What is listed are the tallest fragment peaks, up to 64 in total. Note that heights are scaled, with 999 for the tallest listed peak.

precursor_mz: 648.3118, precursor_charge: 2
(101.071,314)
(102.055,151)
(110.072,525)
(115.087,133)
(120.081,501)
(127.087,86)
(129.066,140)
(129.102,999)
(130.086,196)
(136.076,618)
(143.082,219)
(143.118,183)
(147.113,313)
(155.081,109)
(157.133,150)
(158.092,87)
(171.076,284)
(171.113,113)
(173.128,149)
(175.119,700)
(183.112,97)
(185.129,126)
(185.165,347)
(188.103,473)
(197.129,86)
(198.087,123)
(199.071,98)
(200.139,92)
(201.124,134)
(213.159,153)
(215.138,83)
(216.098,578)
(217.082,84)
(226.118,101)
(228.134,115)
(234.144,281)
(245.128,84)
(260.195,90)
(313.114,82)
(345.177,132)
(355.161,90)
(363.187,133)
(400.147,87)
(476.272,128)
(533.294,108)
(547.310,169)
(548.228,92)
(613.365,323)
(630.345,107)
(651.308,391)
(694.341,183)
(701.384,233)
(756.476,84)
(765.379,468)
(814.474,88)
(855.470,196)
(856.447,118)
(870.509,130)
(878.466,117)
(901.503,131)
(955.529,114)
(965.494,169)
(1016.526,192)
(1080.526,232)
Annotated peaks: {"102.06": "imm E", "129.10": "y1-H2O", "130.09": "y1-NH3", "147.11": "y1", "188.10": "a2", "198.09": "b2-H2O", "199.07": "b2-NH3", "216.10": "b2", "234.14": "y2", "313.11": "b3-H2O", "345.18": "y3-H2O", "363.19": "y3", "400.15": "b4-H2O", "476.27": "y4", "547.31": "y5", "630.35": "y6-CH4SO", "694.34": "y6", "701.38": "y7-CH4SO", "765.38": "y7", "878.47": "y8", "901.50": "y9-CH4SO", "965.49": "y9", "1016.53": "y10-CH4SO", "1080.53": "y10"}
Proposed peptides:
1. NTDSLAM[+15.9949]ALESK	99%
Modifications: oxidation on M7
Formula: C52H90N14O22S
Precursor neutral mass: 1294.609 Da
Stretches of unproven order: N1-T2

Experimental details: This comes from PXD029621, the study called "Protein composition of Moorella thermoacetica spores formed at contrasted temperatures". The sample originates from Moorella thermoacetica ATCC 39073. Conditions of this sample: strain: ATCC 39073; material: spores; treatment: sporulation at 55 °C; medium: meat liver agar; extract: total spore protein extract. The digesting enzyme was trypsin. Fragmentation by HCD; spectra measured on Exactive Plus.